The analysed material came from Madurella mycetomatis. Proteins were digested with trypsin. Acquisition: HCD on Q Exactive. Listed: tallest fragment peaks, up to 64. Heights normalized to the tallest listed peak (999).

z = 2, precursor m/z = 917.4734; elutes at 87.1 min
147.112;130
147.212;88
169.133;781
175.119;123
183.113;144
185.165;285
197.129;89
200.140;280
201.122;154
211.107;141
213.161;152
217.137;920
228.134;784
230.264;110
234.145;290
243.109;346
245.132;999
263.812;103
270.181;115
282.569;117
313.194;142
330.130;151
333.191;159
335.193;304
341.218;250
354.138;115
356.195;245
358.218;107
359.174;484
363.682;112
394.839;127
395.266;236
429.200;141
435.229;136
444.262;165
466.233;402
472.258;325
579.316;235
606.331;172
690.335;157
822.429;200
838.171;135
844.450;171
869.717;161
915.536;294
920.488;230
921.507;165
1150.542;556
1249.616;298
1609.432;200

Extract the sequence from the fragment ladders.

For precursor m/z 917.4734 and charge 2+: neutral mass 1832.932 Da.

With water plus a proton (19.018) as the starting point, the y ladder from the C-terminus reads:
y1 147.112: +128.094 = K
y2 234.145: +87.033 = S
y3 335.193: +101.048 = T
y4 466.233: +131.040 = M
y5 579.316: +113.083 = L/I
y 920.488: +341.172 = a stretch of undetermined residues
y 1150.542: +230.054 = maybe D + D
y 1249.616: +99.074 = V
Gap from the last y ion to MH+: 584.32 = a stretch of undetermined residues

From a start of one proton (1.007), the b ions read from the N-terminal end:
b2 245.132: +244.125 = a gap that could be F + P, or L/I + M
b3 358.218: +113.086 = L/I
b4 472.258: +114.040 = N

Across the two ladders, b 472.258 to the complement of y 1249.616: 113.07 = L/I

Together the steps give [gap 244.125]LNLV[gap 230.054][gap 341.172]LMTSK, with each open stretch written as its mass. Leu and Ile weigh the same, so both are written L.

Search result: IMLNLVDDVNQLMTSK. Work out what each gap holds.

The gap of 244.125 is IM, calculated 244.125.
The gap of 230.054 is DD, calculated 230.054.
The gap of 341.172 is VNQ, calculated 341.170.
Calculated mass 1832.938 Da; observed 1832.932 Da.

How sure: 99%
Ions assigned:
147.112	y1
234.145	y2
335.193	y3
466.233	y4
579.316	y5
920.488	y8
1150.542	y10
1249.616	y11
245.132	b2
358.218	b3
472.258	b4
217.137	a2
444.262	a4
330.130	int. VDD
341.218	int. LNL
356.195	int. NQL
359.174	int. MLN
429.200	int. VDDV